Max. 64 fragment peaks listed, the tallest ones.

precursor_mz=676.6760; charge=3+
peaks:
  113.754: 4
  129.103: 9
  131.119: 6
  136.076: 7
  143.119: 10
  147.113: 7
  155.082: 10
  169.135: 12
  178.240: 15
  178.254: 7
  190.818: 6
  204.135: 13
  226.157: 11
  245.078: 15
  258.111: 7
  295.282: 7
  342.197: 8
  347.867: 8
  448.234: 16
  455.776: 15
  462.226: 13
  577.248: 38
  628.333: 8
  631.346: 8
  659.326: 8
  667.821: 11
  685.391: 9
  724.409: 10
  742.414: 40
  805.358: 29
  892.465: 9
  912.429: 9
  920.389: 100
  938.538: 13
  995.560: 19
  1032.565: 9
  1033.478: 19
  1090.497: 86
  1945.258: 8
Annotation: y1 +K = 147.113; y2 +G = 204.135; y4 +EE = 462.226; y5 +D = 577.248; y7 +EV = 805.358; y8 +D = 920.389; y9 +I = 1033.478; y10 +G = 1090.497; b6 = 685.391; b7 +G = 742.414; b9 +PV = 938.538; b10 +G = 995.560; y1-H2O = 129.103; b7-H2O = 724.409; internal-GP = 155.082; internal-DE = 245.078
Candidates:
* LNKETVGPVGIDEVDEEGK 0.99
Calculated mass: 2027.0059 Da; Precursor error: +0.1 ppm; Backbone bonds with an ion: 10 of 18; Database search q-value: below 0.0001; Organism: Caenorhabditis elegans; Precursor neutral mass: 2027.006 Da; Stretches of unproven order: L1-V6, P8-V9, E13-V14

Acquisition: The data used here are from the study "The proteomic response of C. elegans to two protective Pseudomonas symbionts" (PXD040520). The sample comes from Caenorhabditis elegans. The sample: material: whole body; genotype: wild type; treatment: Pseudomonas lurida MYb11; time: 12 h post L4 (young adult); medium: peptone-free medium plates. Protease for the digest: trypsin. Acquired on Orbitrap Fusion Lumos with HCD.